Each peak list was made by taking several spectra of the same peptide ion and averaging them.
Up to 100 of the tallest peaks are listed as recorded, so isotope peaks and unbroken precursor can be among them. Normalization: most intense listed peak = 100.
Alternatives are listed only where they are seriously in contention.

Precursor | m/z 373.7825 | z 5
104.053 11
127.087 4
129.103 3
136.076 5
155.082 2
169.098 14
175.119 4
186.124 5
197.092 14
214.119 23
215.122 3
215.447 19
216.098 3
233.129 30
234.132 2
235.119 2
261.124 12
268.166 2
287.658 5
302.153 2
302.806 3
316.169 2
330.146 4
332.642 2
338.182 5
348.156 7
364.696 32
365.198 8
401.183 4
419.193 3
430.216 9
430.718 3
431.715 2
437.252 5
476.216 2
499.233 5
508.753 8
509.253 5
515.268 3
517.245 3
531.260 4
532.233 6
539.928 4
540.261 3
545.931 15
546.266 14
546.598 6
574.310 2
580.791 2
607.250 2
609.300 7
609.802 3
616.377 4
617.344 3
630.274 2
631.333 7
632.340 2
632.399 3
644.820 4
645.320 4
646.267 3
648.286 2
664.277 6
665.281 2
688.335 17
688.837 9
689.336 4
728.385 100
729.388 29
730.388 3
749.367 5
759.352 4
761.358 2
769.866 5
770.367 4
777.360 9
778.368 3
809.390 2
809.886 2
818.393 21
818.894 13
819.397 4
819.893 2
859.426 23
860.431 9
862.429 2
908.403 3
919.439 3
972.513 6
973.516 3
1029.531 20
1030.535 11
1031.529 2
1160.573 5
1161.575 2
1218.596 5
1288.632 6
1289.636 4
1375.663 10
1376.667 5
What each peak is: 175.12 y1 +R, 338.18 y2 +Y, 437.25 y3 +V, 574.31 y4 +H, 287.66 y4²⁺, 631.33 y5 +G, 316.17 y5²⁺, 728.39 y6 +P, 364.70 y6²⁺, 859.43 y7 +M, 430.22 y7²⁺, 972.51 y8 +L, 1029.53 y9 +G, 515.27 y9²⁺, 1160.57 y10 +M, 580.79 y10²⁺, 609.30 y11²⁺ +G, 1288.63 y12 +A, 644.82 y12²⁺, 1375.66 y13 +S, 688.34 y13²⁺, 769.87 y14²⁺ +Y, 214.12 b2 +VN, 761.36 y14-NH3²⁺, 197.09 b2-NH3, 186.12 a2, 127.09 int. PG-CO, 155.08 int. PG, 216.10 int. SAG, 302.15 int. MGL, 104.05 imm. M, 136.08 imm. Y, 215.12 b2 isotope, 365.20 y6²⁺ isotope, 430.72 y7²⁺ isotope, 609.80 y11²⁺ isotope, 632.34 y5 isotope, 645.32 y12²⁺ isotope, 688.84 y13²⁺ isotope, 689.34 y13²⁺ 2nd isotope, 729.39 y6 isotope, 730.39 y6 2nd isotope, 770.37 y14²⁺ isotope, 860.43 y7 isotope, 973.52 y8 isotope, 1030.54 y9 isotope, 1031.53 y9 2nd isotope, 1161.58 y10 isotope, 1289.64 y12 isotope, 1376.67 y13 isotope
Top hit: VNP[Oxidation]YSAGMGLMPGHVYR [99%]
Modifications: oxidation on P3; Formula: C82H125N23O23S2; Monoisotopic mass: 1863.8760 Da; Explained intensity: 61%; Cleavages seen: 15 of 16; Source protein: 4-aminobutyrate aminotransferase GabT (gabT, P22256); Location: 152-168

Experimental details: Sample organism: Escherichia coli. How were the ions fragmented? By HCD.